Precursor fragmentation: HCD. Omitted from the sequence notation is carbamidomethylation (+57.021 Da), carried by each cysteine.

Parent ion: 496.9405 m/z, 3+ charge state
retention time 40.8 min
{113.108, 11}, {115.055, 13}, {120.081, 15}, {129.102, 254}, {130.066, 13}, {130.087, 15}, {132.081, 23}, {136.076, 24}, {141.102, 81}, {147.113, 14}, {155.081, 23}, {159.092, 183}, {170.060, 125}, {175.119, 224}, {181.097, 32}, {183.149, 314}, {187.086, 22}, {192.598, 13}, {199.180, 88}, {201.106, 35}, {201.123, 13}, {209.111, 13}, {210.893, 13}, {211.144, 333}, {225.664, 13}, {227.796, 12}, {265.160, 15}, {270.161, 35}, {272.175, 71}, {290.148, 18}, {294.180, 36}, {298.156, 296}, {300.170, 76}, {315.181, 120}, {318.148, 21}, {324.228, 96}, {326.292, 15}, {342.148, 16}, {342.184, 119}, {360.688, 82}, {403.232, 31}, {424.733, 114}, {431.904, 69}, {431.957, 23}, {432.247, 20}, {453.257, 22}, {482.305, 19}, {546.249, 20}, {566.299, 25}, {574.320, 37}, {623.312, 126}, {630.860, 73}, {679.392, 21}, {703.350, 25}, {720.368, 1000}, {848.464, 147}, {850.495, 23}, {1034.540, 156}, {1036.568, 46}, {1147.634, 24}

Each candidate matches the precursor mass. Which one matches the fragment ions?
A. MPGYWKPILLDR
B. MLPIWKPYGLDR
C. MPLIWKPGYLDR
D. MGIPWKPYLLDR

C (MPLIWKPGYLDR). Matches (b and y ions) = 5 for A, 13 for B, 15 for C and 4 for D.

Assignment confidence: 99%
Matched peaks:
175.119	y1
290.148	y2
403.232	y3
566.299	y4
623.312	y5
720.368	y6
360.688	y6^2
848.464	y7
424.733	y7^2
1034.540	y8
1147.634	y9
574.320	y9^2
630.860	y10^2
679.392	y11^2
342.184	b3
703.350	y6-NH3
453.257	b8-H2O^2
201.106	a2
155.081	PG internal
183.149	PL-CO internal
211.144	PL internal
272.175	IW-CO internal
300.170	IW internal
315.181	WK internal
318.148	PGY internal
324.228	PLI internal
136.076	Imm-Y
159.092	Imm-W